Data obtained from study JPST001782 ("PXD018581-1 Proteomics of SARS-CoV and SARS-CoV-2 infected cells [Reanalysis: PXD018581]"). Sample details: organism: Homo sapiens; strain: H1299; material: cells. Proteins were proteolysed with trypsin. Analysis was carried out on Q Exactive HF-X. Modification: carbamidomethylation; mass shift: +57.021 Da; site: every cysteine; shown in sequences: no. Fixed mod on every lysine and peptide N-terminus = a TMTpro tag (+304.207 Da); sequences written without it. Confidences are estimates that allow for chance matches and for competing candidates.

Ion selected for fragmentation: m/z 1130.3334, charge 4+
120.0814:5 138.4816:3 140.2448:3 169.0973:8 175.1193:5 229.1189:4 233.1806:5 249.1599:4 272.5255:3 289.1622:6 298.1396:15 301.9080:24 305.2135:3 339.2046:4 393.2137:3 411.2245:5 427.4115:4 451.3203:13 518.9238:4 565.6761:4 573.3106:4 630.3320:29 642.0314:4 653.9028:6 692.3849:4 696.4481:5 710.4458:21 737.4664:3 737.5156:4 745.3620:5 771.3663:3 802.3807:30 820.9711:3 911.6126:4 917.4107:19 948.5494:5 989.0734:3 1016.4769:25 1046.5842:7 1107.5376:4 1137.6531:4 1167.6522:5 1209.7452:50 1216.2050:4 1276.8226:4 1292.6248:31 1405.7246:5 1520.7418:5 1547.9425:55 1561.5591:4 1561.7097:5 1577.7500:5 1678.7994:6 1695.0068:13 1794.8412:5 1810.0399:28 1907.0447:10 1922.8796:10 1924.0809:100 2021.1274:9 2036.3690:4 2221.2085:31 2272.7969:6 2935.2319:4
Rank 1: KGTSLNPLQFDNPAELYVEDTGDIYIVDGDGGLNNR 99%
Modified residues: only the fixed ones; Elemental formula: C186[13C]14H311N47[15N]4O67; Calculated mass: 4517.2847 Da; Intensity explained: 79%; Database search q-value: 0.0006
Assignments:
120.08: imm(F)
169.10: int PA
175.12: y1
229.12: int VE
289.16: y2
298.14: int PAE
305.21: whole tag
339.20: int PLQ
411.22: int PAEL
573.31: y5
630.33: y6
653.90: b7^2
710.45: b8^2
737.52: b1
745.36: y7
802.38: y8
917.41: y9
1016.48: y10
1046.58: b14^2
1167.65: b16^2
1209.75: b6
1292.62: y12
1520.74: y14
1547.94: b9
1577.75: y15
1678.80: y16
1695.01: b10
1810.04: b11
1907.04: b12-17
1922.88: y18
1924.08: b12
2021.13: b13
2221.21: b15